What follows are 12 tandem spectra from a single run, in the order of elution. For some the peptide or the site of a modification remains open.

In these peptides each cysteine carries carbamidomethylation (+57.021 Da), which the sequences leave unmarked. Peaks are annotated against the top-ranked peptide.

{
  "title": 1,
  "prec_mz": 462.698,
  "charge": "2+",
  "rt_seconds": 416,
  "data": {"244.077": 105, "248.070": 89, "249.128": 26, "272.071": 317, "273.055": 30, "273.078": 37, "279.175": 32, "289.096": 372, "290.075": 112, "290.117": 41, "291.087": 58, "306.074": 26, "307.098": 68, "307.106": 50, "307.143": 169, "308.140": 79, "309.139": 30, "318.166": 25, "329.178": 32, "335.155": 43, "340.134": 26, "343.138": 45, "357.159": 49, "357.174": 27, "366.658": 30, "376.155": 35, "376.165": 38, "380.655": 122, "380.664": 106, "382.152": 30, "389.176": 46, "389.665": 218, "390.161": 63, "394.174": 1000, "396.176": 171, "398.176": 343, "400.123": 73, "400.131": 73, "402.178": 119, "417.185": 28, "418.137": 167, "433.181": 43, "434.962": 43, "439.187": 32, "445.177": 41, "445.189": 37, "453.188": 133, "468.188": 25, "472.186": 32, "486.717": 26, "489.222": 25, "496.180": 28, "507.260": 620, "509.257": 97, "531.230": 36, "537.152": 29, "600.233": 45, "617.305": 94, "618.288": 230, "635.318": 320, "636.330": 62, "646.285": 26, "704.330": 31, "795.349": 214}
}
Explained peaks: y3 at 394.174, y4 at 507.260, int. CQ at 289.096, y6 2+ at 398.176, y5 at 635.318, b2-H2O at 272.071, y5-NH3 at 618.288, y6-NH3 2+ at 389.665, y6 at 795.349, y2 at 307.143, b3 at 418.137, int. CQI at 402.178, b2 at 290.075, y5-H2O at 617.305, int. SC at 248.070, b3-H2O at 400.131, y6-H2O 2+ at 389.176, b5-H2O at 600.233, y2-NH3 at 290.117, y3-H2O at 376.165, b4 at 531.230, y5 2+ at 318.166
Proposed peptide: (ac)-SCQISCK (0.85); else something unlisted (0.15)
Elemental formula: C35H61N11O14S2; Theoretical neutral mass: 923.3841 Da; Neutral mass: 923.381 Da

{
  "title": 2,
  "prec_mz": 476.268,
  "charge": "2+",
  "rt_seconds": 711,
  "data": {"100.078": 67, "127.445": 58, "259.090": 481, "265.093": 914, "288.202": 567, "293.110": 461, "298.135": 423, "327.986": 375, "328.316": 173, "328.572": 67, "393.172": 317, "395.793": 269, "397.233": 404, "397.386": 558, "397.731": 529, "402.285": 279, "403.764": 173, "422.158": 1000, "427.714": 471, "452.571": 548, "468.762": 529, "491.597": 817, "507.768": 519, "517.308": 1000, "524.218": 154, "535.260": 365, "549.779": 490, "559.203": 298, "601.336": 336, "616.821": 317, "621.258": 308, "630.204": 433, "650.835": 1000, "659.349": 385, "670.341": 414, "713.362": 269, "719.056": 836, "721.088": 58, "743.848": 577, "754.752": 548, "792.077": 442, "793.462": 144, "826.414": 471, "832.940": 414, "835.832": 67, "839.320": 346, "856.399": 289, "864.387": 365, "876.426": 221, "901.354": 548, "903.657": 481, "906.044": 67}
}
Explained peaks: -
Proposed peptide: not identified
Neutral mass: 950.521 Da

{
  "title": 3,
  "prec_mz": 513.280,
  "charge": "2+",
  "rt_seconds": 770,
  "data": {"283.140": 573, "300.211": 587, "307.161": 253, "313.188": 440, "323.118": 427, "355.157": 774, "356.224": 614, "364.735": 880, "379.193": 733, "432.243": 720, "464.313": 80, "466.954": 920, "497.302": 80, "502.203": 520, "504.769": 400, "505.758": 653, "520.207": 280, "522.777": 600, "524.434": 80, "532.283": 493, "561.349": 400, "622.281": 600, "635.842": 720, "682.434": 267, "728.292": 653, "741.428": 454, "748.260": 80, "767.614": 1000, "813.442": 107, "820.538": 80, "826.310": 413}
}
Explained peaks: -
Proposed peptide: unassigned
Neutral mass: 1024.545 Da

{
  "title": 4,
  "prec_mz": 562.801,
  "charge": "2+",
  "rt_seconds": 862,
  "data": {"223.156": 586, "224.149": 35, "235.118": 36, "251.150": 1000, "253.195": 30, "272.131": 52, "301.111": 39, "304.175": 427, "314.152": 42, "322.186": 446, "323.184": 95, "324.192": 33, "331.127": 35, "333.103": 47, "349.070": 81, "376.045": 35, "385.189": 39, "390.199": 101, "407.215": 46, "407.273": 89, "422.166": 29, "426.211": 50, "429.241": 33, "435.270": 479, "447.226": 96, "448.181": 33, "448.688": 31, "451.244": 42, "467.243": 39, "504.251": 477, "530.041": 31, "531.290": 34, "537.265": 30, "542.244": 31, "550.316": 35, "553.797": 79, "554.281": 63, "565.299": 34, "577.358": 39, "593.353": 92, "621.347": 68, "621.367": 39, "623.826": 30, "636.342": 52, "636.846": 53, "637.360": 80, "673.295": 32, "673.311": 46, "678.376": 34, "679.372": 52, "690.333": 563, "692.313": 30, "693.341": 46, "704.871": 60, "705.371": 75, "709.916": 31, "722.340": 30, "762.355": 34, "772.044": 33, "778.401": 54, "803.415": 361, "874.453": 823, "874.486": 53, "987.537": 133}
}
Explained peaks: b2 at 251.150, y8 at 874.453, a2 at 223.156, y6 at 690.333, b4 at 435.270, y5 at 504.251, b3 at 322.186, b3-H2O at 304.175, y7 at 803.415, y9 at 987.537, y4 at 447.226, a5 at 593.353, a4 at 407.273, prec-H2O 2+ at 553.797, b5 at 621.347, y2-NH3 at 272.131, y6-NH3 at 673.311, b6 at 678.376
Proposed peptide: HLALWGGTNR (0.95)
Elemental formula: C50H77N17O13; Theoretical neutral mass: 1123.5887 Da; Neutral mass: 1123.587 Da

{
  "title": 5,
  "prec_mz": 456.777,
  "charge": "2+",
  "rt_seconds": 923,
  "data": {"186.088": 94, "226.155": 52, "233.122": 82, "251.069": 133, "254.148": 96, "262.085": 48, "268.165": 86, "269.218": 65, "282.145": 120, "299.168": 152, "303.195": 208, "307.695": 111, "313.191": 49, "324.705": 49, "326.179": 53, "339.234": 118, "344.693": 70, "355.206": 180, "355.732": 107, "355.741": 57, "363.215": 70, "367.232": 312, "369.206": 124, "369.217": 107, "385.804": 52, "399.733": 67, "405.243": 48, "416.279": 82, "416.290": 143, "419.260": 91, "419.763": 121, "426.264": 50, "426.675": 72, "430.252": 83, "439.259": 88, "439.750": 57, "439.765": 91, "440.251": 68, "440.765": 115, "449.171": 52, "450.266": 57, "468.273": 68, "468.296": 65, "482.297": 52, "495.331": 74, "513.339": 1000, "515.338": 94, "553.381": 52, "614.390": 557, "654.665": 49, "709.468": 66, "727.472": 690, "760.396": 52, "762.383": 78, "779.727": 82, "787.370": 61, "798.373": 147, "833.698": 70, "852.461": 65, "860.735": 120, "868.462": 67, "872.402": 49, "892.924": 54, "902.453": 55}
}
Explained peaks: y5 at 513.339, y7 at 727.472, y6 at 614.390, int. PLGV at 367.232, b3 at 299.168, y4 at 416.290, y8-NH3 2+ at 419.763, b3-NH3 at 282.145, y6 2+ at 307.695, int. TPLG at 369.217, y7-NH3 2+ at 355.732, b2 at 186.088, y8-H2O 2+ at 419.260, int. PLG at 268.165, int. QLTP at 440.251, y7-H2O at 709.468
Proposed peptide: GQLTPLGVK (0.55); else something unlisted (0.45)
Neutral mass: 911.539 Da

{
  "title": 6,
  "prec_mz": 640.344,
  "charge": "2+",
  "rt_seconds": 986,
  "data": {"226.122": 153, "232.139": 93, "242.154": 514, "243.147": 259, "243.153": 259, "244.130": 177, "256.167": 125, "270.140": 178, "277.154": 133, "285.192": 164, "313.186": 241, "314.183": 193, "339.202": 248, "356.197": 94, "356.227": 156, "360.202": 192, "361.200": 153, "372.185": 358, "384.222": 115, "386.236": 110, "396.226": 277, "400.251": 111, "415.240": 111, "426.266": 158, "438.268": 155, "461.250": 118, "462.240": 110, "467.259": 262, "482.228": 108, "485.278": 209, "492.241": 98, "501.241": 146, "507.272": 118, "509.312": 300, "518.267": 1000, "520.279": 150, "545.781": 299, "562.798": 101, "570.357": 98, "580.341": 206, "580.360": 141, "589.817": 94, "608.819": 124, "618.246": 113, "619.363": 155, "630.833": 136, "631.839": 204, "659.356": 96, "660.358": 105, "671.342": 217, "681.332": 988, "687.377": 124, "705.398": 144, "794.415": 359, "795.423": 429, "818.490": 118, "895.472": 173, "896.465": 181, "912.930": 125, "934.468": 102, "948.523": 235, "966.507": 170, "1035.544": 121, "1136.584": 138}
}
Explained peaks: -
Proposed peptide: unassigned
Neutral mass: 1278.673 Da

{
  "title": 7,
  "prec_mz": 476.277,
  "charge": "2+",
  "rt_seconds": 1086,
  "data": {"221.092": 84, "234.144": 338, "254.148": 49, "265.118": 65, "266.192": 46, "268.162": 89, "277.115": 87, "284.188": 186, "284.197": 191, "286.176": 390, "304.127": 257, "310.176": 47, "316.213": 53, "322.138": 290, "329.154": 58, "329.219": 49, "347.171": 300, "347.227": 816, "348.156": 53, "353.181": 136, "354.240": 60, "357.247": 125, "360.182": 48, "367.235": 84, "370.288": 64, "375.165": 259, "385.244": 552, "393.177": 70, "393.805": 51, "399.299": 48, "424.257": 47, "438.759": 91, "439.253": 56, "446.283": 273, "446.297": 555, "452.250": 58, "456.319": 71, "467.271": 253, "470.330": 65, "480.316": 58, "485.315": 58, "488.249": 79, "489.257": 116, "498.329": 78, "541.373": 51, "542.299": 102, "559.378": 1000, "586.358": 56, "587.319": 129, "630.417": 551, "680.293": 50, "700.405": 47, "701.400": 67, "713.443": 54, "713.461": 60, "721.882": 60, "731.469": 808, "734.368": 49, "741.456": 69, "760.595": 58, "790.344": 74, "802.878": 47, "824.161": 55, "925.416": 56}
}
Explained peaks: y5 at 559.378, y3 at 347.227, y7 at 731.469, y4 at 446.297, int. TALV at 385.244, y6 at 630.417, int. TAL at 286.176, y2 at 234.144, b3 at 322.138, b4-H2O at 375.165, b3-H2O at 304.127, prec-H2O 2+ at 467.271, int. ALV at 284.197, b6-H2O at 587.319, y8-H2O 2+ at 438.759, b2 at 221.092, b5-H2O at 488.249, b4 at 393.177, int. YT at 265.118, y7-H2O at 713.461, y8-NH3 2+ at 439.253, y5-H2O at 541.373, y3-H2O at 329.219, b7-H2O at 700.405
Proposed peptide: GYTALVLSK (0.98)
Elemental formula: C44H74N10O13; Theoretical neutral mass: 950.5437 Da; Neutral mass: 950.539 Da

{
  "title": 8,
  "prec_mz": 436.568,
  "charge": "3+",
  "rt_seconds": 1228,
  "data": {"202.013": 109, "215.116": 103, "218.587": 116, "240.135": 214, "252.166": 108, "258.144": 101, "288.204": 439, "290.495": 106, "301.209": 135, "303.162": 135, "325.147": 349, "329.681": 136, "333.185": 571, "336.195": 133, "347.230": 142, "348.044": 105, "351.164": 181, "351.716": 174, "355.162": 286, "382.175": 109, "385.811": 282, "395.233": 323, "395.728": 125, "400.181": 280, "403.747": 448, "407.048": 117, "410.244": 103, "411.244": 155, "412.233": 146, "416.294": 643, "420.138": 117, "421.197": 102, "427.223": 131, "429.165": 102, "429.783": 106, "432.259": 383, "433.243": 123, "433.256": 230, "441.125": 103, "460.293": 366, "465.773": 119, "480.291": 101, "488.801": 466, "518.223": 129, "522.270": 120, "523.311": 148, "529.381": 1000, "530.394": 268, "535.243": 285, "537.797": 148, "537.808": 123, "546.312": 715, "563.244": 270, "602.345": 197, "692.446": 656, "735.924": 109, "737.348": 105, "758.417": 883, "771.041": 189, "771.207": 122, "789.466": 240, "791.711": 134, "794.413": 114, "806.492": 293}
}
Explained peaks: -
Proposed peptide: unknown
Neutral mass: 1306.682 Da

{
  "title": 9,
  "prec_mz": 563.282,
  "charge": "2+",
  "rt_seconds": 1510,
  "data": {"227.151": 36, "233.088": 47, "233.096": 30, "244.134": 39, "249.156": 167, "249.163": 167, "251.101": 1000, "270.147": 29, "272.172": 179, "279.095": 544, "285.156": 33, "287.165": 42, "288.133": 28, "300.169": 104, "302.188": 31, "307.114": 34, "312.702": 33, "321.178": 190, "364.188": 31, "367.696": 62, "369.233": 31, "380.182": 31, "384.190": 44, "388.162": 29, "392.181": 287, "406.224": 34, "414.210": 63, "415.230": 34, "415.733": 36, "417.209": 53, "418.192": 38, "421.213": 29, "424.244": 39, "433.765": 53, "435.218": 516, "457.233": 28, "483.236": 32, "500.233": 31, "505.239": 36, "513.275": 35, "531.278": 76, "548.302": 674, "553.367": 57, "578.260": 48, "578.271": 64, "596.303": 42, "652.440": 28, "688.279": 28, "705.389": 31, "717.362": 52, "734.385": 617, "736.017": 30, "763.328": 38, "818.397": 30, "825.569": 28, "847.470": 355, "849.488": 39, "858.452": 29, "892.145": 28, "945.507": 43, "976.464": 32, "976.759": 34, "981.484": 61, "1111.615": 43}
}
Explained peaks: a2 at 251.101, y5 at 548.302, y6 at 734.385, b2 at 279.095, y4 at 435.218, y7 at 847.470, b3 at 392.181, y3 at 321.178, int. LW at 300.169, y5-NH3 at 531.278, y6 2+ at 367.696, y4-H2O at 417.209, y6-NH3 at 717.362, b4 at 578.260, y7 2+ at 424.244, y4-NH3 at 418.192, y7-H2O 2+ M+1 at 415.733, y7-H2O 2+ at 415.230, a3 at 364.188
Proposed peptide: DYLWLNSSK (0.90)
Elemental formula: C52H76N12O16; Theoretical neutral mass: 1124.5502 Da; Neutral mass: 1124.549 Da

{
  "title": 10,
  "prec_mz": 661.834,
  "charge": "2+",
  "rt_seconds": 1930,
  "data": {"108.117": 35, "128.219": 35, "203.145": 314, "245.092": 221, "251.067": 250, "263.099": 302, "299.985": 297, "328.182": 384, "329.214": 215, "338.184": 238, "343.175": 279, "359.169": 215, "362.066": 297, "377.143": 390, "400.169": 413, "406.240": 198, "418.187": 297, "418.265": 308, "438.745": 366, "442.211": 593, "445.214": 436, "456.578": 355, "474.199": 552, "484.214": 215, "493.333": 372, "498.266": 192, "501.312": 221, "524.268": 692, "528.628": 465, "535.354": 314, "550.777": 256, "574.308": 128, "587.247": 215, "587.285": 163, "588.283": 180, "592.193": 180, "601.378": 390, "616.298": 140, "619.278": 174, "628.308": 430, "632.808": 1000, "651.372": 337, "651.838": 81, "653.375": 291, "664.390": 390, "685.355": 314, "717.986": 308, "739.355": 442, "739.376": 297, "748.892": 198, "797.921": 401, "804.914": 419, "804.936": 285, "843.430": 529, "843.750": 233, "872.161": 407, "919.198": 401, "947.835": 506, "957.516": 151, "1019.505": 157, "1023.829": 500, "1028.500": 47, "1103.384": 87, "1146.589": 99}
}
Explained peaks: -
Proposed peptide: no confident match
Neutral mass: 1321.653 Da

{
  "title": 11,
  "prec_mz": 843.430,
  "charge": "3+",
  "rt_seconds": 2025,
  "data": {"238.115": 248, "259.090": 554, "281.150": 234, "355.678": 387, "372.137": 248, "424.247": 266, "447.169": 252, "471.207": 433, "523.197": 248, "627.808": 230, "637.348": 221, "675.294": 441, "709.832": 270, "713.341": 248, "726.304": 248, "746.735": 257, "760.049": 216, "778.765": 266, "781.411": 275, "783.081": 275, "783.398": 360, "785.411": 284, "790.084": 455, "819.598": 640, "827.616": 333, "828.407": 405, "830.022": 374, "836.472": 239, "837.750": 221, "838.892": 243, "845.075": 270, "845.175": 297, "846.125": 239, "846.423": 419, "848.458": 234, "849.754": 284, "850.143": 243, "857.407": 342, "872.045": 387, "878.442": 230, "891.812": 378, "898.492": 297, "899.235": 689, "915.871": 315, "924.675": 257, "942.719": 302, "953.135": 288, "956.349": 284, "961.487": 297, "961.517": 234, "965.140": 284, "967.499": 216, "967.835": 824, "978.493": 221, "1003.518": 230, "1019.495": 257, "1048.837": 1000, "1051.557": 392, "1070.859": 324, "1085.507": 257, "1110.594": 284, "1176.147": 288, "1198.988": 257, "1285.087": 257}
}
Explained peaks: -
Proposed peptide: unassigned
Neutral mass: 2527.268 Da

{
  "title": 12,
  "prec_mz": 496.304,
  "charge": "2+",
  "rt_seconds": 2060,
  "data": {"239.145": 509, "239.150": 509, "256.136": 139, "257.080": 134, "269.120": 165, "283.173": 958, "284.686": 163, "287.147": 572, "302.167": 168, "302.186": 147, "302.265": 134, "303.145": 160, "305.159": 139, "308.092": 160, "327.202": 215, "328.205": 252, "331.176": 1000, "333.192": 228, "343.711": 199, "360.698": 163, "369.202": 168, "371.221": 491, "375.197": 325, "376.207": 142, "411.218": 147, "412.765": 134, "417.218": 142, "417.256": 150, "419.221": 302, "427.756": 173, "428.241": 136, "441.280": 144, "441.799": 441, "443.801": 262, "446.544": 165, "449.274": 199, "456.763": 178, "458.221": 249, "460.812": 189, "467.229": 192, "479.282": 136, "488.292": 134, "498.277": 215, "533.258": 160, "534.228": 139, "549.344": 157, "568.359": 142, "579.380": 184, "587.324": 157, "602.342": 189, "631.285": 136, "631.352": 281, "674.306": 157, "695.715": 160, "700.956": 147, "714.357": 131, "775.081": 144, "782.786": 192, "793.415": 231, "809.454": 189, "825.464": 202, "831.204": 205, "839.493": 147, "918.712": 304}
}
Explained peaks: -
Proposed peptide: unassigned
Neutral mass: 990.593 Da

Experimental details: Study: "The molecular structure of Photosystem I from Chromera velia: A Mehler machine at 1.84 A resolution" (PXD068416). Origin (species): Chromera velia. Cryo-EM structural study of Photosystem I from the alga Chromera velia, which binds superoxide dismutases as subunits. Mass spectrometry of excised gel spots was used to identify proteins and examine N-glycosylation, including PNGase F deglycosylation of PsaS1. Enzymatic digestion was performed using trypsin. The peptides were measured on timsTOF SCP.